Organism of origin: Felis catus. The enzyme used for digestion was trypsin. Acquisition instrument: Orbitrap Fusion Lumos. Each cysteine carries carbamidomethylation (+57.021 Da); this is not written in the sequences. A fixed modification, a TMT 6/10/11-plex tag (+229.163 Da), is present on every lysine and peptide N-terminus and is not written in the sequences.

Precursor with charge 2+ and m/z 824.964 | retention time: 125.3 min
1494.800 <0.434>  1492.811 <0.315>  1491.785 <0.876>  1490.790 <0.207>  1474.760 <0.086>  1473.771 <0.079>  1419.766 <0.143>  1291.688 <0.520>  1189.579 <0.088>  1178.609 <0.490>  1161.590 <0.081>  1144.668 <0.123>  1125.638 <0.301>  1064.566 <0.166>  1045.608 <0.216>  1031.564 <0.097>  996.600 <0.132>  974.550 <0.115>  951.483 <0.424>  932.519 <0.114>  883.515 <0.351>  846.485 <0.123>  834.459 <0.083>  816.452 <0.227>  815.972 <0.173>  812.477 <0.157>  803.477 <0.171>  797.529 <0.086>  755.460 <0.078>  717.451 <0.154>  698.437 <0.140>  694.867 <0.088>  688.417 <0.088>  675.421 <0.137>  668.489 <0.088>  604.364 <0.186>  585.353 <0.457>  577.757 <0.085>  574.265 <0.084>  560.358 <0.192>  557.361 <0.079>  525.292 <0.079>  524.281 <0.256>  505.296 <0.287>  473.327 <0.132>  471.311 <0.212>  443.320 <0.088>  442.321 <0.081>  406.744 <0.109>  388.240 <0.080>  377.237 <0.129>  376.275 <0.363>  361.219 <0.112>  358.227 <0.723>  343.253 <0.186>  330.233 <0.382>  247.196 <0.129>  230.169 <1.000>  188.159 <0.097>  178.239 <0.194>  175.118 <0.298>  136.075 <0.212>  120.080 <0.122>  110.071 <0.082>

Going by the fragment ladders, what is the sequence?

Neutral mass 1647.913 Da (precursor m/z 824.964, 2+).

The y ladder begins at 19.018 (water plus a proton) and is read from the C-terminus:
y1 175.118: +156.100 = R
y3 361.219: +186.101 = a gap, perhaps S + V
y4 524.281: +163.062 = Y
y ion 951.483: +427.202 = a gap, left open
y ion 1064.566: +113.083 = L/I
y ion 1178.609: +114.043 = N
y ion 1291.688: +113.079 = L/I
From the end of the y ladder to the whole peptide (MH+): 357.23 = Q with the terminal +229.16

Stepping through the b ions from the N-terminus, beginning from a proton (1.007):
b1 358.227: +357.220 = Q with the terminal +229.16
b2 471.311: +113.084 = L/I
b3 585.353: +114.042 = N
b4 698.437: +113.084 = L/I
b5 755.460: +57.023 = G
b6 812.477: +57.017 = G
b7 883.515: +71.038 = A
b8 996.600: +113.085 = L/I
b9 1125.638: +129.038 = E

Together the steps give QLNLGGALEY[186.101]R, with each open stretch written as its mass. L is written for L/I.

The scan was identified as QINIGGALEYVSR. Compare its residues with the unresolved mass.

186.101 = VS (calculated 186.100)
Whole peptide: calculated 1647.915 Da, measured 1647.913.

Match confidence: 0.99
Annotation: {"175.12": "y1", "361.22": "y3", "524.28": "y4", "951.48": "y9", "1064.57": "y10", "1178.61": "y11", "1291.69": "y12", "358.23": "b1", "471.31": "b2", "585.35": "b3", "698.44": "b4", "755.46": "b5", "812.48": "b6", "883.52": "b7", "996.60": "b8", "1125.64": "b9", "1161.59": "y11-NH3", "330.23": "a1", "443.32": "a2", "557.36": "a3", "816.45": "p-NH3²⁺", "136.08": "Y immonium", "230.17": "intact tag"}